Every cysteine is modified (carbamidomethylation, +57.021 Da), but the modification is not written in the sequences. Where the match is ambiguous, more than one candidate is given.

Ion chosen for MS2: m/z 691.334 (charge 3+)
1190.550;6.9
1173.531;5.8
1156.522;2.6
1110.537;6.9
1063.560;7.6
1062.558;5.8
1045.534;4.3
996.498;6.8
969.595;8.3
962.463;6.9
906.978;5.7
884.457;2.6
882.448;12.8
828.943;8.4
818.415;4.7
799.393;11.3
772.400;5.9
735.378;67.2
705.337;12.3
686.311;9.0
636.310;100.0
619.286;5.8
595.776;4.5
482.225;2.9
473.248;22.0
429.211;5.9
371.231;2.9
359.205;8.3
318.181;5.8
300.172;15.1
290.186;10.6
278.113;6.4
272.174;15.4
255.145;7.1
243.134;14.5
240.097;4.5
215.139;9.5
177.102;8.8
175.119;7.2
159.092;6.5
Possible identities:
1. LWEQELYNNFVYNSPR (confidence 99%)
Calculated monoisotopic mass: 2070.9799 Da
Intensity explained: 77%
From protein: Actin nucleation-promoting factor WASL (WASL, O00401)
Neutral mass: 2070.980 Da
Order not shown by the fragments: L1-W2, Q4-E5
Ion assignments: 636.310 (y5), 735.378 (y6), 473.248 (y4), 272.174 (y2), 300.172 (b2), 243.134 (internal-EL), 882.448 (y7), 799.393 (b6), 215.139 (internal-EL-CO), 686.311 (b5), 359.205 (y3), 175.119 (y1), 255.145 (y2-NH3), 1110.537 (y9), 1190.550 (b9), 962.463 (b7), 996.498 (y8), 159.092 (immonium W), 278.113 (internal-YN), 429.211 (b3), 619.286 (y5-NH3), 1173.531 (b9-NH3)

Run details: This sample is of Homo sapiens origin. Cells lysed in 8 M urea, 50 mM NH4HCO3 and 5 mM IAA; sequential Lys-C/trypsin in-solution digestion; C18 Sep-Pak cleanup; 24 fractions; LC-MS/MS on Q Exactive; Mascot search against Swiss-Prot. Sample conditions: run type: fraction series; strain: Hep3B; material: cells; health: hepatocellular carcinoma; method: Q Exactive, data-dependent LC-MS/MS; fraction: fraction 13. MS2 fragmentation method: HCD.